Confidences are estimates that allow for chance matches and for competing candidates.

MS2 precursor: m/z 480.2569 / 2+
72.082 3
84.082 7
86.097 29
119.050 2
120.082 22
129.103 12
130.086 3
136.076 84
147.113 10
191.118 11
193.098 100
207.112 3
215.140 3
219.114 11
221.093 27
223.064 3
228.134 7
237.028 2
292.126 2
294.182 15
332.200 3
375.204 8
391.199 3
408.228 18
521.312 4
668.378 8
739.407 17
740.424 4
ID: GYAFINFK (confident)
PTMs: none; Share of listed intensity explained: 95%; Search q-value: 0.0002; Measured neutral mass: 958.499 Da
Identified fragments:
mz,ion
84.082,immonium K-NH3
86.097,immonium L/I
120.082,immonium F
129.103,y1-H2O
130.086,y1-NH3
136.076,immonium Y
147.113,y1
191.118,int(AF-CO)
193.098,a2
219.114,int(AF)
221.093,b2
228.134,int(IN)
292.126,b3
294.182,y2
332.200,int(AFI)
375.204,int(FIN)
391.199,y3-NH3
408.228,y3
521.312,y4
668.378,y5
739.407,y6

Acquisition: The specimen is from Dictyostelium discoideum. The study identifies the PripA-TbcrA complex acting as a Rab GAP cascade during macropinosome maturation in Dictyostelium. Proteins bound to PripA-GFP were pulled down with anti-GFP beads, separated by SDS-PAGE, and each lane was cut into three slices for LC-MS/MS. Digestion: trypsin. These are HCD spectra acquired on Q Exactive.